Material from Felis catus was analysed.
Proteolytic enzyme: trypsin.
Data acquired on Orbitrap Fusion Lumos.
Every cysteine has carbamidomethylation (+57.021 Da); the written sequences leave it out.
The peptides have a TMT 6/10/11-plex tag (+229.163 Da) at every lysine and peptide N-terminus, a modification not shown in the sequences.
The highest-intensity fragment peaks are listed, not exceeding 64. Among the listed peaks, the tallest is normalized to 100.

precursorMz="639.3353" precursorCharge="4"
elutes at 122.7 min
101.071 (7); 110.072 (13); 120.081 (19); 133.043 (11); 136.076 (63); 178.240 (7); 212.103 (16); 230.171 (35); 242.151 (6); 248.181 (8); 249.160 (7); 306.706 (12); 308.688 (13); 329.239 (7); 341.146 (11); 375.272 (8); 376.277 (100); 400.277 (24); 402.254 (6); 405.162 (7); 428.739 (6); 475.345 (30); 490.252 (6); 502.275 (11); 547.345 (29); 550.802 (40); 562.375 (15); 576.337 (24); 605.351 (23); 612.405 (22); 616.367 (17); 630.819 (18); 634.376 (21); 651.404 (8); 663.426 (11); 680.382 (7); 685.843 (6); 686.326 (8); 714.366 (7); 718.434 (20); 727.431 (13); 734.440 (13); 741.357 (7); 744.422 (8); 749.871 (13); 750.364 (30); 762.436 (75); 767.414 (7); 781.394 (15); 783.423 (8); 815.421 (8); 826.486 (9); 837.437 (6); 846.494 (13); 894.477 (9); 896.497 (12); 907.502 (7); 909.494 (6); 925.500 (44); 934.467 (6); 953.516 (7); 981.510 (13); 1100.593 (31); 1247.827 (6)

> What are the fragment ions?
mz,ion
101.07,Imm-Q
110.07,Imm-H
120.08,Imm-F
133.04,Imm-C(cam)
136.08,Imm-Y
230.17,cleaved tag
242.15,int LQ
306.71,y3(2+)
329.24,b1
376.28,y1
400.28,b2
405.16,int CPF
428.74,y5(2+)
475.35,y2
502.28,y6(2+)
547.35,b3
550.80,y7(2+)
612.41,y3
616.37,b4-H2O
630.82,y8(2+)
634.38,b4
685.84,y9-H2O(2+)
727.43,y4
734.44,a5
744.42,b5-H2O
749.87,y10-H2O(2+)
750.36,y10-NH3(2+)
762.44,b5
815.42,y11(2+)
925.50,b6
1100.59,y7

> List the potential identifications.
VAFSQYLQQCPFEDHVK (0.99)

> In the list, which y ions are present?
y1, y2, y3, y4, y5, y6, y7, y8 and y11.